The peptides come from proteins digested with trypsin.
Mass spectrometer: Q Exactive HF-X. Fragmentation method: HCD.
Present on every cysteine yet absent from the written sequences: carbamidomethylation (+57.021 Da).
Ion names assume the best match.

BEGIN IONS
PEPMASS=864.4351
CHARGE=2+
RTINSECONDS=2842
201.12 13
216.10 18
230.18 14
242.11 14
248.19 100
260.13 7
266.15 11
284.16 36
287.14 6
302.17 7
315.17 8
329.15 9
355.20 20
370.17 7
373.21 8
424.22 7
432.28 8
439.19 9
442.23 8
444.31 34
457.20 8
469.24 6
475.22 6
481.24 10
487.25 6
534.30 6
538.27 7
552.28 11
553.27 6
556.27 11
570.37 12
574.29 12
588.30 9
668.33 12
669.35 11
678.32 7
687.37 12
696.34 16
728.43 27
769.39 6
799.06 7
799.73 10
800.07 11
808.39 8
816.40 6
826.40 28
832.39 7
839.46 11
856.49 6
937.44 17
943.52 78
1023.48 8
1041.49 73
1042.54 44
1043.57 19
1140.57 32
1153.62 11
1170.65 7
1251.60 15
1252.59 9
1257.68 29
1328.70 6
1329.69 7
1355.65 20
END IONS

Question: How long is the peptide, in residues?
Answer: The peptide is 17 residues long.

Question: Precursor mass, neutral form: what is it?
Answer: First m/z − 1.00728, then × 2: 1726.856 Da.

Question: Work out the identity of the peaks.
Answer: 248.19: y(2)+, 444.31: y(4)+, 668.33: y(6)+, 769.39: y(7)+, 826.40: y(8)+, 1041.49: y(10)+, 1140.57: y(11)+, 1355.65: y(13)+, 678.32: y(13)++, 201.12: b(2)+, 302.17: b(3)+, 373.21: b(4)+, 588.30: b(6)+, 687.37: b(7)+, 230.18: y(2)-H2O+, 728.43: y(8)-H3PO4+, 808.39: y(8)-H2O+, 856.49: y(9)-H3PO4+, 937.44: y(9)-NH3+, 943.52: y(10)-H3PO4+, 1023.48: y(10)-H2O+, 1170.65: y(12)-H3PO4+, 1251.60: y(12)-NH3+, 1257.68: y(13)-H3PO4+, 1328.70: y(14)-H3PO4+, 284.16: b(3)-H2O+, 355.20: b(4)-H2O+, 442.23: b(5)-H2O+, 669.35: b(7)-H2O+, 216.10: int. SQ, 242.11: int. STA-H2O, 260.13: int. STA, 287.14: int. ASQ, 315.17: int. SQV, 1329.69: y(14)-H3PO4+ 13C

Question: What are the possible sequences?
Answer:
#1 ISTASQVSQGTGS(+79.97)PVPK(+4.03): 0.98

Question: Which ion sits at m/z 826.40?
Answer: m/z 826.40 corresponds to y(8)+, i.e. the last 8 residues (GTGSPVPK), charge 1+.

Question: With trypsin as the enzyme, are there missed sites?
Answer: No site was missed.

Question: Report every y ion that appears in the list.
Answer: y2, y4, y6, y7, y8, y10, y11 and y13.

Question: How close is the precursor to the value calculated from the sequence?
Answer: The theoretical value, m/z 864.4293, yields a relative error of +6.7 ppm.